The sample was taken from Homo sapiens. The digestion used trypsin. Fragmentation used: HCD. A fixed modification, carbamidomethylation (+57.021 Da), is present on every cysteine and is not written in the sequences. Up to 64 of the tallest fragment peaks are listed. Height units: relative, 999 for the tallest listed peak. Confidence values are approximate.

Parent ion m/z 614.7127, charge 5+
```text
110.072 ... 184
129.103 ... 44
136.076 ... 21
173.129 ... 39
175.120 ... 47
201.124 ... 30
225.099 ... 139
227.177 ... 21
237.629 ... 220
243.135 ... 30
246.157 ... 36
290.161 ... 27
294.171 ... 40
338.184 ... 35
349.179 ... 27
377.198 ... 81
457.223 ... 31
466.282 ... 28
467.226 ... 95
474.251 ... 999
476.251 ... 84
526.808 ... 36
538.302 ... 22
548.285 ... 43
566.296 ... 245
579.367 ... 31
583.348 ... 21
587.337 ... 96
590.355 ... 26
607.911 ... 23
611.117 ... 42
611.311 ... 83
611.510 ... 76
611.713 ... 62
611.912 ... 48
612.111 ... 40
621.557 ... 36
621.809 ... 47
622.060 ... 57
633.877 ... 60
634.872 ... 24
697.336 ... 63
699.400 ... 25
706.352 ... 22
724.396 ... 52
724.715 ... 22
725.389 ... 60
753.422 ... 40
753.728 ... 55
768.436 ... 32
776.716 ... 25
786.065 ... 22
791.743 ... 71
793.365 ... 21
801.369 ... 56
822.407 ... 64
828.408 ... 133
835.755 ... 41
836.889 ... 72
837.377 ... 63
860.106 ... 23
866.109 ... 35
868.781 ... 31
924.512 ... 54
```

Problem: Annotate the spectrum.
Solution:
175.120	y1 +R
246.157	y2 +A
377.198	y3 +M
474.251	y4 +P
237.629	y4++
587.337	y5 +L
294.171	y5++
724.396	y6 +H
924.512	y8 +SL
526.808	y9++ +K
583.348	y10++ +L
633.877	y11++ +T
699.400	y12++ +M
724.715	y19+++
753.728	y20+++ +S
791.743	y21+++ +N
225.099	b2 +HS
338.184	b3 +L
467.226	b4 +E
566.296	b5 +V
697.336	b6 +M
801.369	b14++
836.889	b15++ +A
828.408	b22+++
866.109	b23+++ +L
457.223	y4-NH3
548.285	b5-H2O
793.365	b7-H2O
538.302	a5
611.117	precursor-H2O^5
611.311	precursor-NH3^5
173.129	int SL-CO
201.124	int SL
243.135	int LE
466.282	int KSLH
110.072	Imm-H
611.510	precursor-NH3^5 M+1
611.713	precursor-NH3^5 M+2
611.912	precursor-NH3^5 M+3

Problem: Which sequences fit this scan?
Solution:
1. HSLEVMNSMVRGMEAMTLKSLHLPMAR (confidence 0.99)